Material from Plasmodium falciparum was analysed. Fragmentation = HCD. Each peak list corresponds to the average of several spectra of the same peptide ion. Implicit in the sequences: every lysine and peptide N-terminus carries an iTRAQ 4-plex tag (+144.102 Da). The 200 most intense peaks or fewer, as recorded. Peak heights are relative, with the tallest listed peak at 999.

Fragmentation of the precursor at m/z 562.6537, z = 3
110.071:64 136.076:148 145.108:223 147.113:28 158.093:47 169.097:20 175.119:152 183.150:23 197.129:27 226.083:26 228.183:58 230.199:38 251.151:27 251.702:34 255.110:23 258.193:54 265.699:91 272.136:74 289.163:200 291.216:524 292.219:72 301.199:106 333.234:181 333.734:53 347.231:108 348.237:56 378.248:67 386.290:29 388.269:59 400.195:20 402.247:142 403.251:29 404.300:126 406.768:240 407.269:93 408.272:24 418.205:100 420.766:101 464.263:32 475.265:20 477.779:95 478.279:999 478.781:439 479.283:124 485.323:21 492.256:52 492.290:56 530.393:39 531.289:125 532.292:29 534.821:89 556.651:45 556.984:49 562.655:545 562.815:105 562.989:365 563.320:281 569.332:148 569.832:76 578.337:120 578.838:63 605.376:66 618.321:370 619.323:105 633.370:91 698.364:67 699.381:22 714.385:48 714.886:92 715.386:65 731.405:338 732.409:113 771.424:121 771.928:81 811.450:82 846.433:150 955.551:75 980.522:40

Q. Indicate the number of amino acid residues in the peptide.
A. Number of residues: 11.

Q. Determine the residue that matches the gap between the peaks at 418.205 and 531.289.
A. Gap: 113.084 | Match: leucine or isoleucine (L/I) | Residue mass: 113.084

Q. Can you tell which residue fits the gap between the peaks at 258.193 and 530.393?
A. The spacing of 272.200 matches lysine (K) with an iTRAQ 4-plex tag, whose residue mass is 272.197.

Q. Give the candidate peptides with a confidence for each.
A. IKYFDLSIENR [99%]

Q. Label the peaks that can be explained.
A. 136.076 immonium Y, 145.108 intact tag, 158.093 y1-17, 175.119 y1, 230.199 a1, 258.193 b1, 265.699 b2^2, 272.136 y2-17, 289.163 y2, 347.231 b3^2, 400.195 y3-18, 418.205 y3, 420.766 b4^2, 478.279 b5^2, 478.781 b5^2+i, 479.283 b5^2+2i, 530.393 b2, 531.289 y4, 532.292 y4+i, 534.821 b6^2, 556.651 p-18^3, 556.984 p-18^3+i, 562.655 p^3, 562.989 p^3+i, 563.320 p^3+2i, 569.332 b7-18^2, 569.832 b7-18^2+i, 578.337 b7^2, 578.838 b7^2+i, 618.321 y5, 619.323 y5+i, 698.364 internal KYFD, 714.385 y6-17, 714.886 y10^2, 715.386 y10^2+i, 731.405 y6, 732.409 y6+i, 846.433 y7, 955.551 b5